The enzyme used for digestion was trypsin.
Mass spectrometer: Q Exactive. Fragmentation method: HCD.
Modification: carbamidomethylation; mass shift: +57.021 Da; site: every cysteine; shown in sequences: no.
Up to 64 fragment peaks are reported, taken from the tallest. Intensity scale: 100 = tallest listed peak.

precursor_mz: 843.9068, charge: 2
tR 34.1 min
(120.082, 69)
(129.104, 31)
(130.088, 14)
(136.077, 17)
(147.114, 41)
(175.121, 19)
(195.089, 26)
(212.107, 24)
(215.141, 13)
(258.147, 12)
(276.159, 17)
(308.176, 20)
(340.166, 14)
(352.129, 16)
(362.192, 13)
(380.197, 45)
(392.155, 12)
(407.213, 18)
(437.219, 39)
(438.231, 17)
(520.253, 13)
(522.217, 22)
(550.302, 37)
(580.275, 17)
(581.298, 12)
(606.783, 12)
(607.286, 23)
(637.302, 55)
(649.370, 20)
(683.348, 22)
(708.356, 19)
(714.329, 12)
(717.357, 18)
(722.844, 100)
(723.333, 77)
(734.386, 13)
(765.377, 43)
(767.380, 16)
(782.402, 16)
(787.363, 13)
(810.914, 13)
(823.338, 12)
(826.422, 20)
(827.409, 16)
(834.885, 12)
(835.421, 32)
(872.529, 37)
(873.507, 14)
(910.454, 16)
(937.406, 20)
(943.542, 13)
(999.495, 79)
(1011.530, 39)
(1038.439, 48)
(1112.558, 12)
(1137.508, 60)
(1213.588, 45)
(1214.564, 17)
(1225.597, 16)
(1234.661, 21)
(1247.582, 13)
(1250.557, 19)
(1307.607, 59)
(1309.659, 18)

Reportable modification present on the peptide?
No, none to report.

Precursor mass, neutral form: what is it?
From (m/z − 1.00728) × 2 we get 1685.799 Da.

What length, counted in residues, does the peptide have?
It contains 14 residues.

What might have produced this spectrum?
{"IEHGIVTNWDDMEK": "high"}

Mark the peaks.
  129.104 y1-H2O
  130.088 y1-NH3
  147.114 y1
  215.141 a2
  258.147 y2-H2O
  276.159 y2
  308.176 internal HGI
  362.192 b3-H2O
  380.197 b3
  437.219 b4
  522.217 y4
  550.302 b5
  649.370 b6
  714.329 y12-NH3++
  722.844 y12++
  787.363 y13++
  823.338 y6
  834.885 parent-H2O++
  1038.439 y8
  1137.508 y9
  1250.557 y10
  1307.607 y11

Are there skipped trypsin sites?
No missed cleavages.

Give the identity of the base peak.
The peak at m/z 722.844 is y12++: the last 12 residues (HGIVTNWDDMEK), charge 2+.

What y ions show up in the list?
y1, y2, y4, y6, y8, y9, y10, y11, y12 and y13.